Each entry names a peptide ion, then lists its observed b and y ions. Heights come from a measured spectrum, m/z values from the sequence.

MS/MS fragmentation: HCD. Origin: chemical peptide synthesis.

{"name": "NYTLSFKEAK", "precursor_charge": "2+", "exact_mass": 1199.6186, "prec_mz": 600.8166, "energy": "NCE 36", "mz": [147.113, 218.150, 278.114, 347.193, 355.198, 379.161, 411.740, 462.263, 475.287, 492.245, 543.795, 622.356, 709.388, 822.472, 923.520, 983.483, 1086.583], "rel": [27, 47, 74, 31, 1, 29, 5, 8, 40, 30, 3, 37, 100, 68, 100, 2, 3], "ion": ["y1", "y2", "b2", "y3", "y6²⁺", "b3", "y7²⁺", "y8²⁺", "y4", "b4", "y9²⁺", "y5", "y6", "y7", "y8", "b8", "y9"]}

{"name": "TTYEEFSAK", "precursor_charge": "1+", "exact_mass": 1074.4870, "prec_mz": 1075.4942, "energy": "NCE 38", "mz": [147.113, 203.103, 218.150, 305.182, 366.166, 452.250, 495.209, 581.293, 624.251], "rel": [68, 50, 64, 100, 24, 72, 38, 26, 16], "ion": ["y1", "b2", "y2", "y3", "b3", "y4", "b4", "y5", "b5"]}

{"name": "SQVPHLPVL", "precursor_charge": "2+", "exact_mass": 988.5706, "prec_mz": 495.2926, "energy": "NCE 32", "mz": [132.102, 216.098, 231.170, 275.143, 315.166, 328.223, 331.685, 380.211, 412.219, 441.307, 549.278, 578.366, 662.362, 675.419, 759.415, 774.487, 858.483], "rel": [23, 100, 4, 3, 10, 18, 8, 4, 2, 11, 11, 7, 24, 22, 5, 18, 12], "ion": ["y1", "b2", "y2", "b5²⁺", "b3", "y3", "b6²⁺", "b7²⁺", "b4", "y4", "b5", "y5", "b6", "y6", "b7", "y7", "b8"]}

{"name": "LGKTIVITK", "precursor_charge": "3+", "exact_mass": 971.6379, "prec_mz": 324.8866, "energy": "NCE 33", "mz": [147.113, 171.113, 248.160, 299.208, 361.245, 400.255, 460.313, 513.340, 573.397, 612.408, 674.445], "rel": [70, 4, 100, 9, 39, 24, 19, 12, 7, 3, 16], "ion": ["y1", "b2", "y2", "b3", "y3", "b4", "y4", "b5", "y5", "b6", "y6"]}

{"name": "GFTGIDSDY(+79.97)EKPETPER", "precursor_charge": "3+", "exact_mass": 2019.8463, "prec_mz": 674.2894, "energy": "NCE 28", "mz": [175.119, 205.097, 306.145, 363.166, 364.682, 401.214, 428.730, 476.250, 502.262, 614.766, 631.305, 672.279, 715.795, 728.357, 773.309, 829.851, 856.452, 858.362, 859.353, 908.885, 985.495, 1228.525], "rel": [5, 16, 9, 4, 5, 10, 1, 2, 7, 9, 1, 10, 40, 51, 100, 27, 7, 68, 4, 54, 3, 2], "ion": ["y1", "b2", "b3", "b4", "y6²⁺", "y3", "y7²⁺", "b5", "y4", "y9²⁺", "y5", "y10²⁺", "y11²⁺", "y6", "y12²⁺", "y13²⁺", "y7", "y14²⁺", "b15²⁺", "y15²⁺", "y8", "y9"]}

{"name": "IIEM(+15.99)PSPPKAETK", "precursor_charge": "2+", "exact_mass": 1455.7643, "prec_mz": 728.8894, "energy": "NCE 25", "mz": [227.175, 248.160, 356.218, 503.253, 551.284, 615.805, 672.347, 687.338, 770.441, 954.525, 1101.561, 1209.618, 1230.604], "rel": [21, 21, 21, 26, 32, 58, 16, 5, 26, 100, 11, 11, 11], "ion": ["b2", "y2", "b3", "b4", "y10²⁺", "y11²⁺", "y12²⁺", "b6", "y7", "y9", "y10", "b11", "y11"]}

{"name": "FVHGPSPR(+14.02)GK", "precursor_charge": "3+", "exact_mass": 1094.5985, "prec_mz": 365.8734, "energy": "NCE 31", "mz": [204.134, 236.156, 247.144, 279.672, 328.198, 356.709, 374.251, 384.203, 425.238, 441.224, 471.304, 474.772, 558.336, 655.389, 712.410], "rel": [3, 4, 4, 2, 22, 81, 3, 12, 83, 4, 50, 6, 41, 61, 100], "ion": ["y2", "y4²⁺", "b2", "y5²⁺", "y6²⁺", "y7²⁺", "y3", "b3", "y8²⁺", "b4", "y4", "y9²⁺", "y5", "y6", "y7"]}

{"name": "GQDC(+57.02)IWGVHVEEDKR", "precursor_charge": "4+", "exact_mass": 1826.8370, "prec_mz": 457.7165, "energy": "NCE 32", "mz": [152.111, 175.119, 186.087, 209.624, 301.114, 303.214, 304.823, 356.853, 388.201, 418.241, 418.879, 456.574, 456.730, 461.145, 506.265, 509.917, 534.775, 547.283, 574.229, 627.815, 676.326, 684.357, 775.394, 912.453, 1011.522, 1068.543], "rel": [2, 23, 31, 11, 9, 99, 7, 5, 4, 4, 3, 2, 59, 5, 12, 4, 77, 8, 2, 100, 34, 29, 35, 19, 2, 7], "ion": ["y2²⁺", "y1", "b2", "y3²⁺", "b3", "y2", "y7³⁺", "y9³⁺", "y6²⁺", "y3", "y10³⁺", "y11³⁺", "y7²⁺", "b4", "y8²⁺", "y12³⁺", "y9²⁺", "y4", "b5", "y10²⁺", "y5", "y11²⁺", "y6", "y7", "y8", "y9"]}

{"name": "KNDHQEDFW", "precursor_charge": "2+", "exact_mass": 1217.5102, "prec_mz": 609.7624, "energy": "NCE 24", "mz": [205.097, 352.166, 358.172, 434.183, 495.231, 507.717, 596.235, 623.290, 724.294, 752.332, 861.353, 867.359, 1014.428, 1090.422], "rel": [50, 35, 5, 32, 15, 100, 5, 12, 5, 10, 2, 22, 32, 2], "ion": ["y1", "y2", "b3", "b7²⁺", "b4", "b8²⁺", "y4", "b5", "y5", "b6", "y6", "b7", "b8", "y8"]}

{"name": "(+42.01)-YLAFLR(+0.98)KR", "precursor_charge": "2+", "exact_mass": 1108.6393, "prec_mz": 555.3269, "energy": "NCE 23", "mz": [175.119, 303.214, 319.165, 390.202, 396.248, 452.790, 460.299, 537.271, 573.383, 720.452, 791.489], "rel": [28, 26, 90, 31, 54, 100, 23, 24, 19, 90, 87], "ion": ["y1", "y2", "b2", "b3", "y6²⁺", "y7²⁺", "y3", "b4", "y4", "y5", "y6"]}

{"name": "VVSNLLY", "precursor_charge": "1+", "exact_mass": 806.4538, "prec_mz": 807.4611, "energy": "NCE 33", "mz": [182.081, 199.144, 286.176, 295.165, 400.219, 513.303, 626.387], "rel": [6, 53, 13, 14, 35, 100, 10], "ion": ["y1", "b2", "b3", "y2", "b4", "b5", "b6"]}

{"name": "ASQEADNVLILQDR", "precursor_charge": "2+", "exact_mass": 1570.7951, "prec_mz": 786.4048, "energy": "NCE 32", "mz": [159.076, 175.119, 287.135, 290.146, 416.178, 418.204, 487.215, 531.289, 602.242, 644.373, 716.285, 757.457, 815.353, 856.525, 928.437, 970.568, 1041.521, 1085.595, 1156.632, 1285.675, 1397.691, 1413.733], "rel": [6, 27, 9, 15, 21, 33, 5, 93, 4, 56, 3, 100, 10, 23, 4, 36, 2, 50, 53, 32, 2, 1], "ion": ["b2", "y1", "b3", "y2", "b4", "y3", "b5", "y4", "b6", "y5", "b7", "y6", "b8", "y7", "b9", "y8", "b10", "y9", "y10", "y11", "b13", "y12"]}